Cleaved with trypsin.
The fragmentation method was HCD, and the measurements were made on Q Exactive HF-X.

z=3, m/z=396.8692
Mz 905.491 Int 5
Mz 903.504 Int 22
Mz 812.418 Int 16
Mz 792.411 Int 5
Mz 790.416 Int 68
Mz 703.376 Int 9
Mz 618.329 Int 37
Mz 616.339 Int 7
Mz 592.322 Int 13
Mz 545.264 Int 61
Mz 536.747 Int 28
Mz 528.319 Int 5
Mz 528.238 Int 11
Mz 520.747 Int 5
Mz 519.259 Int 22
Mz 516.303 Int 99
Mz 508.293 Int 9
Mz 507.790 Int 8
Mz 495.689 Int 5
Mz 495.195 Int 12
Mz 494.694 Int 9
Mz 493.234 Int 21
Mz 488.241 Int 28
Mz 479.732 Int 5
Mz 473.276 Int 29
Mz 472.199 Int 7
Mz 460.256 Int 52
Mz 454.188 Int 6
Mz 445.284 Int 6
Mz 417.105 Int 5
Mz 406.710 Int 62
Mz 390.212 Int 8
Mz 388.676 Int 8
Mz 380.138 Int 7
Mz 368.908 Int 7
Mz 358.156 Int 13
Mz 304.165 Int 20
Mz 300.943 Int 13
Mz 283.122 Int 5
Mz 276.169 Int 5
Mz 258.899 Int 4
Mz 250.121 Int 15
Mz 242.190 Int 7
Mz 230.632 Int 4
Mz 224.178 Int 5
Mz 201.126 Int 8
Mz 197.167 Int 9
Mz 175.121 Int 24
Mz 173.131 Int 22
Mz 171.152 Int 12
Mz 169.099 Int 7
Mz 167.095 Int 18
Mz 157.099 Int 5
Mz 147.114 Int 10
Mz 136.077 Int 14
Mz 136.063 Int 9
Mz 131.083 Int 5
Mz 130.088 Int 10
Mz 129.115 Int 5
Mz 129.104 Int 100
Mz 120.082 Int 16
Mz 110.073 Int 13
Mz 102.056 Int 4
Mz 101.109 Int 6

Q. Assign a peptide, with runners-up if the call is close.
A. VNYH[Carbamidomethyl]VENTR - 90%

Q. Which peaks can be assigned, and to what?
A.
y1	175.121
y2	276.169
y3	390.212
y4	519.259
y5	618.329
y6	812.418
y6^2	406.710
y7^2	488.241
y8^2	545.264
y7-NH3^2	479.732
y8-NH3^2	536.747
internal-NYH[Carbamidomethyl]	472.199
immonium E	102.056
immonium H	110.073
immonium R	129.115
immonium Y	136.077

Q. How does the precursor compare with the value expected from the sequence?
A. By calculation the m/z is 396.8634, which means an error of +14.6 ppm.

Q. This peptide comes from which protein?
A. DNA-directed RNA polymerase subunit alpha (rpoA, A0AB35G077, Leuconostoc gelidum), residues 176 to 184.